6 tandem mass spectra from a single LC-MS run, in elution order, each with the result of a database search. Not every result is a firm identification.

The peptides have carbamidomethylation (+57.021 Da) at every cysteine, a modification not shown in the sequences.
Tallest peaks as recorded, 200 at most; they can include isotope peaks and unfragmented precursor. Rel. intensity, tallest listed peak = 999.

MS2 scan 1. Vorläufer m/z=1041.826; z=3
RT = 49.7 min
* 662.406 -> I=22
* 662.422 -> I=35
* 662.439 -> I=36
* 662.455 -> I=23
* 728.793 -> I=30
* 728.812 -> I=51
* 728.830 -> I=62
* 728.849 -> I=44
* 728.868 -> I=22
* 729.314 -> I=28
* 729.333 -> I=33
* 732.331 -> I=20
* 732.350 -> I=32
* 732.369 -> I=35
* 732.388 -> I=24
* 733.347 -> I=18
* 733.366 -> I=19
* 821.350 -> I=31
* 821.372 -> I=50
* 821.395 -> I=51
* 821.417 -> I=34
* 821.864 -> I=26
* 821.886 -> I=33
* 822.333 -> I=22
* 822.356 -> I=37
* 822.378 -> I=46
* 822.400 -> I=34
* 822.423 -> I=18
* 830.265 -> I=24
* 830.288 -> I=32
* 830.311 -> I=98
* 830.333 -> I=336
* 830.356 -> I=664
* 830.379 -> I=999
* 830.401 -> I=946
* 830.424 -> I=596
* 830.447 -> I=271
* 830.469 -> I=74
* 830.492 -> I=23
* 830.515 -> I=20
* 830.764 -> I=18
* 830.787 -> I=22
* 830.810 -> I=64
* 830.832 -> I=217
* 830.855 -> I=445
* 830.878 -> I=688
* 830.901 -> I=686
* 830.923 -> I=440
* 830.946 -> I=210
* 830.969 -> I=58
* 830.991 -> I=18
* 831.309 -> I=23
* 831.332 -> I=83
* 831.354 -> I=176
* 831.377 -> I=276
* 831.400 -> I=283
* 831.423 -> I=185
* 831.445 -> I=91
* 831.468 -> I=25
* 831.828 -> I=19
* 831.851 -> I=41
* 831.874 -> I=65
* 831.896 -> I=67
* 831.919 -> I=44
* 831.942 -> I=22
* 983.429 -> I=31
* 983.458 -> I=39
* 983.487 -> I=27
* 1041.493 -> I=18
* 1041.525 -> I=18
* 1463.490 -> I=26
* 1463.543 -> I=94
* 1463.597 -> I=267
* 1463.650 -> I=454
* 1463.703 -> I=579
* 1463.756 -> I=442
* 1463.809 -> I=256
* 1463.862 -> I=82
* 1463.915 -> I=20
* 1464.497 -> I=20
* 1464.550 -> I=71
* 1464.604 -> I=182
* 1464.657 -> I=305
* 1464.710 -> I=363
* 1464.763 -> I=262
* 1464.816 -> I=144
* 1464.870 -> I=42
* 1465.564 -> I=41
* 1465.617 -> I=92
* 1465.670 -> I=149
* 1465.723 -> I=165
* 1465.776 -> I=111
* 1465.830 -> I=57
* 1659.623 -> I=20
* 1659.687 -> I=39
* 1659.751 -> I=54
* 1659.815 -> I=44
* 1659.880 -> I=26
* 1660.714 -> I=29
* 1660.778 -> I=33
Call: FSACGFEASSFFASYGLAEATLFVSGSRR with an M+1 precursor - very low
Precursor neutral mass: 3122.456 Da (M+1 peak)
Assigned peaks: 732.39 is y14++, 1041.49 is prec+++, 1463.81 is y14+, 1659.69 is b15+

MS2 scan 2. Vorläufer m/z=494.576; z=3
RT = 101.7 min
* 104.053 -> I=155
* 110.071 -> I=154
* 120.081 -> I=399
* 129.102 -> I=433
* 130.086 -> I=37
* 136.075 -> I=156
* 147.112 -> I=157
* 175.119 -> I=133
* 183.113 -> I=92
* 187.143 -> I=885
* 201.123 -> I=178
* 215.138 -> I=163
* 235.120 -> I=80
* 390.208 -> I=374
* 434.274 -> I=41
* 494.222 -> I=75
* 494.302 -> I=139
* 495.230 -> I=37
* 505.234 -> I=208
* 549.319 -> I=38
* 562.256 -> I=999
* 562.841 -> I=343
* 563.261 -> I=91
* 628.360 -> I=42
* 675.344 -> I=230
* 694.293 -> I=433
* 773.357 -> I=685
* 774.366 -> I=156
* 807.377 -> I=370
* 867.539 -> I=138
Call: HPCDALLLGN(+0.98)GASR - high
Modified residues: deamidation on N10; Calculated monoisotopic mass: 1480.7093 Da; Backbone bonds with an ion: 7 of 13; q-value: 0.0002; Precursor neutral mass: 1480.706 Da
Assigned peaks: 110.07 is imm(H), 175.12 is y1+, 235.12 is b2+, 390.21 is y4+, 505.23 is y5+, 562.26 is y6+, 563.26 is y6+ iso1, 675.34 is y7+, 694.29 is b6+, 807.38 is b7+

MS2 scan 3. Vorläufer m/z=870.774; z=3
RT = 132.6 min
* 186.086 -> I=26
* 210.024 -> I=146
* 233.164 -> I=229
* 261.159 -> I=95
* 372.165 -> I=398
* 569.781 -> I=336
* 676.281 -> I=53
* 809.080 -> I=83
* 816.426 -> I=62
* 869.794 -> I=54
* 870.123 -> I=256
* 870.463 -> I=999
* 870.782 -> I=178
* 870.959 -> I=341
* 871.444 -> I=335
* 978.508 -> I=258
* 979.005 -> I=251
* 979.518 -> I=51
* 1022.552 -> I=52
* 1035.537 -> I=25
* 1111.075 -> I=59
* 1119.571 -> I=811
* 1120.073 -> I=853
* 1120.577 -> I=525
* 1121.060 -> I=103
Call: NAWPANPQVETATDKAVGQVQTQR with an M+1 precursor - low
Precursor neutral mass: 2609.300 Da (M+1 peak)
Assigned peaks: 186.09 is b2+, 372.17 is b3+, 816.43 is y7+, 978.51 is y18++, 979.01 is y18++ iso1, 1035.54 is y19++, 1119.57 is y21++, 1120.07 is y21++ iso1, 1120.58 is y21++ iso2

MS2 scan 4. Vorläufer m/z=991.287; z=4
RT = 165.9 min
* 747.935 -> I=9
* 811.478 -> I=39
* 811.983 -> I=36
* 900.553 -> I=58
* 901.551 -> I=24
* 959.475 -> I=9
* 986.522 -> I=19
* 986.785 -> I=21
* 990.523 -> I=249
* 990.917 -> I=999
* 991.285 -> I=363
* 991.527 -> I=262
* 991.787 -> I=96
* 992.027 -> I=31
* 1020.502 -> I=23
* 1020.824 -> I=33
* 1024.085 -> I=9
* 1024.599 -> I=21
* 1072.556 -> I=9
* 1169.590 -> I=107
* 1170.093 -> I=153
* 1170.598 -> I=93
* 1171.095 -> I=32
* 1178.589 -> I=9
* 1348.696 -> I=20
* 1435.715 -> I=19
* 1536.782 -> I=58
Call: AHKRPGYVAVTLSLKPTGVAPGDVTDKQLDAVADLAER with an M+3 precursor - low
Precursor neutral mass: 3961.119 Da (M+3 peak)
Assigned peaks: 811.48 is b15++, 811.98 is b15++ iso1, 959.48 is y9+, 1024.09 is b20++, 1072.56 is y10+, 1169.59 is y23++, 1170.09 is y23++ iso1, 1170.60 is y23++ iso2, 1171.10 is y23++ iso3

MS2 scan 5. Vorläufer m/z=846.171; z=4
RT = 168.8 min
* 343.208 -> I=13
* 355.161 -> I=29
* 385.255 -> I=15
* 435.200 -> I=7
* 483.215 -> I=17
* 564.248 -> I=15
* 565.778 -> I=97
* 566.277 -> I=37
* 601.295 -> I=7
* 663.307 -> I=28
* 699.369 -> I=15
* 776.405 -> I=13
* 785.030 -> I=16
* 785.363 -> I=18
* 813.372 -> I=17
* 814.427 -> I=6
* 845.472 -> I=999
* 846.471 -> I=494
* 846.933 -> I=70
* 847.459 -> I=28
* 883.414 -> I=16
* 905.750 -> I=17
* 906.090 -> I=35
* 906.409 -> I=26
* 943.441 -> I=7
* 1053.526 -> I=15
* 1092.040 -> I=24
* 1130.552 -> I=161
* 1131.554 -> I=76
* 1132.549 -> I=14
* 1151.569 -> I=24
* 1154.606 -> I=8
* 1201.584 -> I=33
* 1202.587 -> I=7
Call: EITVGAQNSAVQPEQGALTGEVAPEQLVEAGCK with an M+1 precursor - medium; else EITVGAQN(+0.98)SAVQPEQGALTGEVAPEQLVEAGCK - very low
A deamidated peptide is hard to tell from a heavier isotope of the unmodified one.
Precursor neutral mass: 3380.655 Da (M+1 peak)
Assigned peaks (first sequence): 355.16 is QPE internal, 435.20 is y4+, 564.25 is y5+, 565.78 is y10++, 566.28 is y10++ iso1, 601.30 is y11++, 663.31 is y6+, 699.37 is b7+, 776.41 is y7+, 883.41 is b9-NH3+, 1053.53 is b11-NH3+, 1092.04 is y21++, 1130.55 is y10+, 1131.55 is y10+ iso1, 1132.55 is y10+ iso2, 1201.58 is y11+, 1202.59 is y11+ iso1

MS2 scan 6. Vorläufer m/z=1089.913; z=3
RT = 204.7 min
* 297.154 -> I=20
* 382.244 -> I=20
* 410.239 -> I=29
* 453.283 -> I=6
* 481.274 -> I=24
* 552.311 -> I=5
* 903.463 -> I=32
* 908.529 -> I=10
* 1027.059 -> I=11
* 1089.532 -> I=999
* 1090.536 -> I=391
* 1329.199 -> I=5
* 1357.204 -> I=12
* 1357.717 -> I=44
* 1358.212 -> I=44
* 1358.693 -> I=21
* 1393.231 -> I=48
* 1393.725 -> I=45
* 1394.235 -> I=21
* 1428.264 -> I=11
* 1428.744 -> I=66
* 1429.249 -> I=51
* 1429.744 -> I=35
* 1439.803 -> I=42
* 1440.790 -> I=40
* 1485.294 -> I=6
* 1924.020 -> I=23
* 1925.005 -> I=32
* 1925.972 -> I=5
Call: AGPALAAGCTMVLKPASQ(+0.98)TPYSALALVELAHR with an M+2 precursor - medium; else AGPALAAGCTMVLKPASQTPYSALALVELAHR with an M+3 precursor - very low
A deamidated peptide is hard to tell from a heavier isotope of the unmodified one.
Precursor neutral mass: 3266.717 Da (M+2 peak)
Assigned peaks (first sequence): 297.15 is b4+, 382.24 is a5+, 410.24 is b5+, 453.28 is a6+, 481.27 is b6+, 552.31 is b7+, 908.53 is y8+, 1027.06 is y19++, 1329.20 is y24++, 1357.72 is y25++, 1358.21 is y25++ iso1, 1393.23 is y26++, 1393.73 is y26++ iso1, 1394.24 is y26++ iso2, 1428.74 is y27++, 1429.25 is y27++ iso1, 1429.74 is y27++ iso2, 1439.80 is y13+, 1485.29 is y28++, 1925.01 is y18+

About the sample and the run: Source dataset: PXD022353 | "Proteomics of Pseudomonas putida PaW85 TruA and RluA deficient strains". The biological material was derived from Pseudomonas putida KT2440. For digestion, trypsin was used. Mass spectrometer: LTQ Orbitrap XL.